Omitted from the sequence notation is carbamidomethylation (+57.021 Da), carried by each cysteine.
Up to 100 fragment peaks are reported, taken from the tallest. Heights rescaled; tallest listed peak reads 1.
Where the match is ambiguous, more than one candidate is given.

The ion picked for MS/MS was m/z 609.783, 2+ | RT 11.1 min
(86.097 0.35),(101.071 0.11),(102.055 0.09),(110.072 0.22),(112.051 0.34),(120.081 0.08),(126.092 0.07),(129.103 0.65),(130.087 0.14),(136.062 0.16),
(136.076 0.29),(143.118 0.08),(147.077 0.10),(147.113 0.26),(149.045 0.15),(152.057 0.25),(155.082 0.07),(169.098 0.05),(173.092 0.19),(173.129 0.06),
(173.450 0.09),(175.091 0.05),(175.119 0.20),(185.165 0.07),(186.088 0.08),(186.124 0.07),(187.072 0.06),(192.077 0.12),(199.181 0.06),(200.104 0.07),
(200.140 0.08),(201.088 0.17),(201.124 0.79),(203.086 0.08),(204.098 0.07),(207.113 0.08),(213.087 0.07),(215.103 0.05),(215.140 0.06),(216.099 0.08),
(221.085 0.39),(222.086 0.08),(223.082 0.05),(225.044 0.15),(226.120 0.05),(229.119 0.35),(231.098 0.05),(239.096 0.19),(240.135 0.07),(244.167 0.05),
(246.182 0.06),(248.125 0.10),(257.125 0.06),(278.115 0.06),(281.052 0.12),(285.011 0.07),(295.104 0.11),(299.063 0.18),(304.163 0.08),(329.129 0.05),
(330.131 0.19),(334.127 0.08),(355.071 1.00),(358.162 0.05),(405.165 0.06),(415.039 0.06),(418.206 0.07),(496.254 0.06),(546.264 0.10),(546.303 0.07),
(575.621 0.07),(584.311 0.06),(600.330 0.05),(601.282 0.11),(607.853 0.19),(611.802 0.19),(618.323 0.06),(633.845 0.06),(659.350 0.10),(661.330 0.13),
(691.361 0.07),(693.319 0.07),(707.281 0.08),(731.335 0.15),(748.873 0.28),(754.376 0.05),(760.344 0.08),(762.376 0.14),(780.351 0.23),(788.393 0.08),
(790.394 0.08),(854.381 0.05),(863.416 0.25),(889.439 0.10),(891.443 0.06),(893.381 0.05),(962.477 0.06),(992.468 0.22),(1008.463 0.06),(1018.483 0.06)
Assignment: AEETELQENR (confidence 90%)
PTMs: none; Calculated mass: 1217.5524 Da; Matched intensity: 14%; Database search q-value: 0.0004; Residues whose order the peaks leave open: A1-E2, E8-N9
Identified fragments: 86.097 is immonium L/I | 101.071 is immonium Q | 102.055 is immonium E | 173.092 is a2+ | 175.119 is y1+ | 201.088 is b2+ | 330.131 is b3+ | 418.206 is y3+ | 546.264 is y4+ | 659.350 is y5+ | 788.393 is y6+ | 889.439 is y7+ | 1018.483 is y8+

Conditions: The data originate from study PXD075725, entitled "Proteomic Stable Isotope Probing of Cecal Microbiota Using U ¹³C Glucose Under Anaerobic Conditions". The sample: organism: mouse cecal microbiota; treatment: 100% U-13C glucose labelling; medium: deoxygenated M9 medium with 0.3 g/L sodium thioglycolate; setting: anaerobic incubation. Protein digestion was performed with trypsin. MS2 spectra: HCD, acquired on Orbitrap Fusion Lumos.